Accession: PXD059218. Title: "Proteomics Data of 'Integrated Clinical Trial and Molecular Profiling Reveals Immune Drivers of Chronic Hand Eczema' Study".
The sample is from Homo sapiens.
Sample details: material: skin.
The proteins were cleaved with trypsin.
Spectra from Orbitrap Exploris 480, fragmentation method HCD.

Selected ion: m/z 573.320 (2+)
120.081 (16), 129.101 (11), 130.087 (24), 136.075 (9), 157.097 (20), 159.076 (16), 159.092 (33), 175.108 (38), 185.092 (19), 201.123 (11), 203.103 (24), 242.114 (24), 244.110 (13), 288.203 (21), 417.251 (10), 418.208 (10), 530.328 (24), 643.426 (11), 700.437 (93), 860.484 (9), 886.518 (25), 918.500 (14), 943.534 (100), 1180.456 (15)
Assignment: TTGWGILEIR
Conf.: 0.99
Molecular formula: C52H84N14O15 | Matched intensity: 76% | Bond coverage: 7 of 9 | Species: Homo sapiens | Precursor neutral mass: 1144.625 Da
Interpreted peaks: int(TG) at 159.076, imm. W at 159.092, a2 at 175.108, b2-18 at 185.092, b2 at 203.103, b3-18 at 242.114, int(GW) at 244.110, y2 at 288.203, y3 at 417.251, y4 at 530.328, y5 at 643.426, y6 at 700.437, y7 at 886.518, y8 at 943.534